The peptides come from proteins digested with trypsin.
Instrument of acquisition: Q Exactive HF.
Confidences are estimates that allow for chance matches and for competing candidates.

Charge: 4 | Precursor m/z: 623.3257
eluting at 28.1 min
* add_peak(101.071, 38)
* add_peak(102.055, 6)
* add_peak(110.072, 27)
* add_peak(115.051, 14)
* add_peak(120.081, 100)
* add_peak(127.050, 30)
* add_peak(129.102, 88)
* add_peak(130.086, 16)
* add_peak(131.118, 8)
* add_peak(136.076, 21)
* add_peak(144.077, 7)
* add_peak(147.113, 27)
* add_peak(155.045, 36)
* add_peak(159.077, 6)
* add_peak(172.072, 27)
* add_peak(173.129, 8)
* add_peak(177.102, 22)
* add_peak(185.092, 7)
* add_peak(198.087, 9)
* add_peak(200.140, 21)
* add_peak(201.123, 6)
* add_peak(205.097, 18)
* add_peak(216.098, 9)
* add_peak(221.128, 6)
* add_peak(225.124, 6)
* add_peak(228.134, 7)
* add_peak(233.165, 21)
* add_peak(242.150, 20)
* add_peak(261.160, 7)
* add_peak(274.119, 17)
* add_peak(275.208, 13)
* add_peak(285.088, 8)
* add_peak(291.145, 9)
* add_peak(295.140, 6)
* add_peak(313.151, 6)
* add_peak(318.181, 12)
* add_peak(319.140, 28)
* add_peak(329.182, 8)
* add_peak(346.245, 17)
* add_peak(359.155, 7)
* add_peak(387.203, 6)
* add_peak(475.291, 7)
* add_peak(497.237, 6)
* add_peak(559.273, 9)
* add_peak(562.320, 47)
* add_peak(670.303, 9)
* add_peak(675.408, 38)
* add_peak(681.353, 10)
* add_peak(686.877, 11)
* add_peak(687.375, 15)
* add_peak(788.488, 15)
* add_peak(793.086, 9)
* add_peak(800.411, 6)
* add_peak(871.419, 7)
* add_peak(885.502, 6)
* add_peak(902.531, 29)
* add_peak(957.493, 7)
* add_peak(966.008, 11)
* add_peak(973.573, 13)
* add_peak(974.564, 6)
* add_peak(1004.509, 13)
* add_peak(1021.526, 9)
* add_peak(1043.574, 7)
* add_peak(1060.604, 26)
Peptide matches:
* NGFIQSLKDDPSQSANLLSEAKK (99%)
Mods: none
Elemental formula: C107H176N30O38
Monoisotopic mass: 2489.2762 Da
Error: -1.0 ppm
Bonds covered: 14 of 22
Observed mass: 2489.274 Da
Order not fixed by the main ion series: N1-G2, I4-Q5, S6-D10, P11-Q13
Identified fragments: imm Q (101.071); imm E (102.055); imm F (120.081); y1-H2O+ (129.102); y1-NH3+ (130.086); a2+ (144.077); y1+ (147.113); b2-NH3+ (155.045); SA internal (159.077); b2+ (172.072); SL-CO internal (173.129); GF-CO internal (177.102); PS internal (185.092); QS-H2O internal (198.087); AK internal (200.140); SL internal (201.123); GF internal (205.097); QS internal (216.098); NL internal (228.134); FI-CO internal (233.165); IQ internal (242.150); FI internal (261.160); y2+ (275.208); a3+ (291.145); PSQ-H2O internal (295.140); PSQ internal (313.151); GFI internal (318.181); b3+ (319.140); IQS internal (329.182); y3+ (346.245); KDD internal (359.155); y4+ (475.291); y5+ (562.320); y6+ (675.408); y13++ (686.877); y13++ iso1 (687.375); y7+ (788.488); y8-NH3+ (885.502); y8+ (902.531); y18-NH3++ (957.493); y18++ (966.008); y9+ (973.573); y19-NH3++ (1021.526); y10-NH3+ (1043.574); y10+ (1060.604)